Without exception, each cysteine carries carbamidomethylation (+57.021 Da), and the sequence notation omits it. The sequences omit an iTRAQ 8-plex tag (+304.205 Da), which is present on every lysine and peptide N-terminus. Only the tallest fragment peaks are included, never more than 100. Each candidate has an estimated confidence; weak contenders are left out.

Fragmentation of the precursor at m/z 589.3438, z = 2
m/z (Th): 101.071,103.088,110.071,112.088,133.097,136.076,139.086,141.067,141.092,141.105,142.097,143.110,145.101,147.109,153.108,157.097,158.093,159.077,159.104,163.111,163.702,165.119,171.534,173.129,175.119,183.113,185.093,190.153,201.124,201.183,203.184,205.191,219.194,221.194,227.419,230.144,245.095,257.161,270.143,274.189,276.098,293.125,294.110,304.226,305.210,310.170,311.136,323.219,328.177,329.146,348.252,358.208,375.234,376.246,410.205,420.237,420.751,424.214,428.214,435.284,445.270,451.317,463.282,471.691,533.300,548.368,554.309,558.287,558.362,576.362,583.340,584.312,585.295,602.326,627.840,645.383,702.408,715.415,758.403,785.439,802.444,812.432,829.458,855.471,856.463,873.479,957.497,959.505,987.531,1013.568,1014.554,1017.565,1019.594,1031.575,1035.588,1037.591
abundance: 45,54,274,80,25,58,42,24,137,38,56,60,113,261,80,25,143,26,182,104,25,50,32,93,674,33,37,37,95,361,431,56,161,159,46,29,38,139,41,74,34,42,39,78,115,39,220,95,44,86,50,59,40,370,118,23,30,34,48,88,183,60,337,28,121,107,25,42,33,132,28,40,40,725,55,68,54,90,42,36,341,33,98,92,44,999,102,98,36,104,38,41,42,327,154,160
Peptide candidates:
1) ASLEGQLR, probability 0.55
2) ASLEGQIR, probability 0.15
3) anything else, probability 0.30
The I/L forms fit the peaks equally well.
Neutral mass: 1176.673 Da
Identified fragments for the first candidate: 101.071 Imm-Q, 112.088 Imm-R-NH3, 158.093 y1-NH3, 175.119 y1, 348.252 a1, 358.208 y6(2+), 376.246 b1, 428.214 LEGQ internal, 435.284 a2, 445.270 b2-H2O, 463.282 b2, 548.368 a3, 558.362 b3-H2O, 576.362 b3, 584.312 y5-H2O, 585.295 y5-NH3, 602.326 y5, 715.415 y6, 802.444 y7

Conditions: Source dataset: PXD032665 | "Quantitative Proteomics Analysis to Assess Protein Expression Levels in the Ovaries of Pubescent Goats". Taxonomy: Capra hircus. Sample details: strain: Anhui white goat; material: ovary; itraq mix: prepubertal and pubertal ovaries. The sample was digested using trypsin. Measured on Q Exactive HF.